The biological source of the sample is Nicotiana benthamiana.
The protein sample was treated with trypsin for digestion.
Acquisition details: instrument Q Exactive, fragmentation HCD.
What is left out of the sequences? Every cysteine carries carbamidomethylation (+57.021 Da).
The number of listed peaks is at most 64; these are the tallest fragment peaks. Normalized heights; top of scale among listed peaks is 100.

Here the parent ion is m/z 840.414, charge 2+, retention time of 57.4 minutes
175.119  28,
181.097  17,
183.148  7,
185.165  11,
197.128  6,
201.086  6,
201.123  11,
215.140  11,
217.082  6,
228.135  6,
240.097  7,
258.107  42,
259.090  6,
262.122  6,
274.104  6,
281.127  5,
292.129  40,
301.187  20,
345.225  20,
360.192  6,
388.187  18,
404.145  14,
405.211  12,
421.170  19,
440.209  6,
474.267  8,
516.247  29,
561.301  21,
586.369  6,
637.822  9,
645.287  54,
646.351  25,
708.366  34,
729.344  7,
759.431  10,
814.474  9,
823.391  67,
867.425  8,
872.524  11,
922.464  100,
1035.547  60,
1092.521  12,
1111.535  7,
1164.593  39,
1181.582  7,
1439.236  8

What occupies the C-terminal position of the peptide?
Arginine, written R.

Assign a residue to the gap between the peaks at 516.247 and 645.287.
The distance between the peaks is 129.040, which fits the residue mass of glutamate (E), 129.043.

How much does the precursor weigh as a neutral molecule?
By the relation M = (m/z − 1.00728) × 2, M is 1678.813 Da.

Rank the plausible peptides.
(pyro)-QLYQEIVDFSEGLR
Estimated probability: 99%

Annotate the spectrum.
{"y1": 175.119, "a2": 197.128, "SE internal": 217.082, "QE-H2O internal": 240.097, "QE internal": 258.107, "SEG internal": 274.104, "YQ internal": 292.129, "y3": 345.225, "a3": 360.192, "b3": 388.187, "LYQ internal": 405.211, "YQE internal": 421.170, "y4": 474.267, "b4": 516.247, "y5": 561.301, "y11-H2O++": 637.822, "b5": 645.287, "y6": 708.366, "y7": 823.391, "y8": 922.464, "y9": 1035.547, "y10": 1164.593}

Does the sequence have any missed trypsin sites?
Zero.

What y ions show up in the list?
y1, y3, y4, y5, y6, y7, y8, y9 and y10.

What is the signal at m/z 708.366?
The peak at m/z 708.366 is y6: the last 6 residues (FSEGLR), charge 1+.

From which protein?
Probable acyl-activating enzyme 16, chloroplastic (LOC104241251, A0A1U7XQY9, Nicotiana sylvestris), residues 116 to 129; it is shared, with other genes numbering 1.